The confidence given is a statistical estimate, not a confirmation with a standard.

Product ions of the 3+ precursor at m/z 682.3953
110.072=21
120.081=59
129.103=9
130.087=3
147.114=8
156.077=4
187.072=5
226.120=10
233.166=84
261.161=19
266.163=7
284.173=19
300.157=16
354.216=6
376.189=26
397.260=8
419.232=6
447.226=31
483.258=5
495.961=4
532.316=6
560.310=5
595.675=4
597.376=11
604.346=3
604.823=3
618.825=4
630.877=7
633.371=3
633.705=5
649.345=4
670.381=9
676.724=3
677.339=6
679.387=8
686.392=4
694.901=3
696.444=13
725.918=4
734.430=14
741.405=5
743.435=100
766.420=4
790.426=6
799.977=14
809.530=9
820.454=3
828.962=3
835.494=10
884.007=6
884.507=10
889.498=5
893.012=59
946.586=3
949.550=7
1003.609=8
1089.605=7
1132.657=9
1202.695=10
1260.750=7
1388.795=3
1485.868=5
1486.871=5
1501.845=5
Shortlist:
1) FIDALPQKEGHLVTVLHK | almost certain, 99%
Cleavages seen: 16 of 17 | Source protein: NAD(P)H-dependent oxidoreductase subunit E (C3Y92_00825, A0A4P6HX88) | Location: 31-48
Ions assigned:
y13++: 743.44
a2+: 233.17
y16++: 893.01
imm F: 120.08
b4+: 447.23
b3+: 376.19
imm H: 110.07
b2+: 261.16
y2+: 284.17
int. IDA: 300.16
y13-H2O++: 734.43
y14++: 799.98
y6+: 696.44
y5+: 597.38
y15++: 835.49
int. PQ: 226.12
y16-H2O++ isotope: 884.51
y10+: 1132.66
y7+: 809.53
y1-H2O+: 129.10
y9+: 1003.61
y1+: 147.11
y3+: 397.26
y2-H2O+: 266.16
y11+: 1260.75
y17++: 949.55
y11++: 630.88
y16-H2O++: 884.01
int. PQK: 354.22
a4+: 419.23
a5+: 532.32
int. PQKEGH: 677.34
b5+: 560.31
y13+ isotope: 1486.87
int. DA: 187.07
y13+: 1485.87
y17+++ isotope: 633.71
int. PQKE: 483.26
y12-NH3++: 686.39
b11++: 618.83
y16+++: 595.68
b14-H2O++: 766.42
y12+: 1388.80
precursor-NH3+++: 676.72
y17+++: 633.37
y1-NH3+: 130.09
y12++: 694.90
y8+: 946.59

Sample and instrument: For digestion, trypsin was used. Spectra were acquired by HCD fragmentation; the instrument was Orbitrap Exploris 480.